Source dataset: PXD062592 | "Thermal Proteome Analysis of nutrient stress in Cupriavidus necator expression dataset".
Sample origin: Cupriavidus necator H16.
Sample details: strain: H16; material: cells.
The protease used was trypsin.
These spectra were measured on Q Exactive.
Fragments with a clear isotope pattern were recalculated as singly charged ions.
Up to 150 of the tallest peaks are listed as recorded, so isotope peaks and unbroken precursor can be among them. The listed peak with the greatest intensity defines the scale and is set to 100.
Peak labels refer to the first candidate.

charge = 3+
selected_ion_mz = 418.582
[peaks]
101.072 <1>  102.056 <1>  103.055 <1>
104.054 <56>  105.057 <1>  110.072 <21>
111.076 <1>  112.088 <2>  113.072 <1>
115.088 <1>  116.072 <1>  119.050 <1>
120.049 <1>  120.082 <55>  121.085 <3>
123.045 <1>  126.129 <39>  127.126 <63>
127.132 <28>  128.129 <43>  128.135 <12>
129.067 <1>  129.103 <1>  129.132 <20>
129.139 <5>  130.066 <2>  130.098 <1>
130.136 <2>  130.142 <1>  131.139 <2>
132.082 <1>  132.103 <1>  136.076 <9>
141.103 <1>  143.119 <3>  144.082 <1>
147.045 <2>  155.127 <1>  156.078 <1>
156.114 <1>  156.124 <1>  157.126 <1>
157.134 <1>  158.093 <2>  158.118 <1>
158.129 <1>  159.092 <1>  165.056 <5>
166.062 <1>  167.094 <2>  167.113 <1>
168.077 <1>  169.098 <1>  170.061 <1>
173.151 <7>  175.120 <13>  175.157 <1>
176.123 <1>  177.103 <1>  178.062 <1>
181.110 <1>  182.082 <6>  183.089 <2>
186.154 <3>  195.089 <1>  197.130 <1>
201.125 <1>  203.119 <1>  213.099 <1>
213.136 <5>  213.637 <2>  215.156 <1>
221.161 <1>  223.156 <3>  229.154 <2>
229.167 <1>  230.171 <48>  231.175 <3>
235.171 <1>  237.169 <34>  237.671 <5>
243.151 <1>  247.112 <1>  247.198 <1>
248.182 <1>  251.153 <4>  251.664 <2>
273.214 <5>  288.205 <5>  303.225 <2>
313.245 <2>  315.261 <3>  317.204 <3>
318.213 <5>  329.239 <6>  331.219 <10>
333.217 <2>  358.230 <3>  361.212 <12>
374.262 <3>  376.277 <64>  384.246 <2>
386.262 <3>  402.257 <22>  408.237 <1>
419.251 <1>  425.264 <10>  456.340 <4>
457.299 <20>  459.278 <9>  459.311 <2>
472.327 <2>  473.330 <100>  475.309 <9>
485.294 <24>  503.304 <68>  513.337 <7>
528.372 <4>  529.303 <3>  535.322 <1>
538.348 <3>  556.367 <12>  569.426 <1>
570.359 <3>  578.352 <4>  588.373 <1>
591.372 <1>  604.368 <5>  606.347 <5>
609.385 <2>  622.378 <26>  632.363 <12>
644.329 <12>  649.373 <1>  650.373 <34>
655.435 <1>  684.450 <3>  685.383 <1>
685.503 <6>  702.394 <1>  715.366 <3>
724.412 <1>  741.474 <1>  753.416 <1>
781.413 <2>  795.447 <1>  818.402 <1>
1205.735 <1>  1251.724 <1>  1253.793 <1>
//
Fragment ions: 104.054 -> Imm-M, 105.057 -> Imm-M M+1, 120.082 -> Imm-F, 121.085 -> Imm-F M+1, 126.129 -> tag reporter, 127.126 -> tag reporter, 127.132 -> tag reporter, 128.129 -> tag reporter, 128.135 -> tag reporter, 129.132 -> tag reporter, 129.139 -> tag reporter, 130.136 -> tag reporter, 130.142 -> tag reporter, 131.139 -> tag reporter, 230.171 -> intact tag, 231.175 -> intact tag M+1, 237.169 -> y2^2, 237.671 -> y2^2 M+1, 251.153 -> y4^3, 303.225 -> a1, 331.219 -> b1, 374.262 -> a2, 376.277 -> y1, 384.246 -> b2-18, 402.257 -> b2, 473.330 -> y2, 475.309 -> a3, 485.294 -> b3-18, 503.304 -> b3, 604.368 -> y3, 622.378 -> a4, 632.363 -> b4-18, 650.373 -> b4, 753.416 -> a5, 781.413 -> b5
What it could be: {"[TMT6plex]-TATFMPK[TMT6plex]": 0.99}
PTMs: a TMT 6/10/11-plex tag on the N-terminus and a TMT 6/10/11-plex tag on K7
Formula: C52[13C]8H98N10[15N]2O14S
Theoretical neutral mass: 1252.7255 Da
Explained intensity: 72%
Backbone bonds with an ion: 6 of 6
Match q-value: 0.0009
Protein match: Glutamine synthetase (glnA1, Q0K990)
Residues: 255-261
Taxon: Cupriavidus necator
Precursor neutral mass: 1252.724 Da
Order taken from the database: none